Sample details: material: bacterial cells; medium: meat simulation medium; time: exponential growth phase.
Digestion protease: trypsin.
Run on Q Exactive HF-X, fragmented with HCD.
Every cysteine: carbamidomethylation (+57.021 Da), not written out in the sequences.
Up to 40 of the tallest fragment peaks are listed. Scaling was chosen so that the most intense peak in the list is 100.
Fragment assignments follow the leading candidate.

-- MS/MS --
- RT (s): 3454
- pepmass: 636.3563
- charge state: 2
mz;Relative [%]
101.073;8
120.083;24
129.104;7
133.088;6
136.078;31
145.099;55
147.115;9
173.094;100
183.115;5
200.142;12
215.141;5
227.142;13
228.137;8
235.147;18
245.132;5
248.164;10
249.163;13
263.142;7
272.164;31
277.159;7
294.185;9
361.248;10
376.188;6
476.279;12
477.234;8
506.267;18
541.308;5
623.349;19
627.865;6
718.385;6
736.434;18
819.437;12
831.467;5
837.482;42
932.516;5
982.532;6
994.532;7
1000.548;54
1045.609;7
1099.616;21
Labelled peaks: 147.115 (y1 +K) | 248.164 (y2 +T) | 361.248 (y3 +I) | 476.279 (y4 +D) | 623.349 (y5 +F) | 736.434 (y6 +L) | 837.482 (y7 +T) | 1000.548 (y8 +Y) | 1099.616 (y9 +V) | 173.094 (b2 +TA) | 272.164 (b3 +V) | 129.104 (y1-18) | 982.532 (y8-18) | 541.308 (y9-18(2+)) | 145.099 (a2) | 215.141 (int. TL) | 235.147 (int. VY-28) | 263.142 (int. VY) | 120.083 (imm. F) | 136.078 (imm. Y)
Potential peptides:
* TAVYTLFDITK	99%
Modified residues: none
Elemental formula: C60H94N12O18
Calculated mass: 1270.6809 Da
Error: +13.5 ppm
Share of listed intensity explained: 75%
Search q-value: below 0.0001
Protein match: Oleate hydratase (CKN69_12290, A0A7Z8G3I6)
Stretches of unproven order: T1-A2
Likely interfering peptide: QVLLAEIPDFK [z=2] - 228.137 (b2) | 294.185 (y2) | 506.267 (y4) | 819.437 (y7) | 932.516 (y8) | 1045.609 (y9)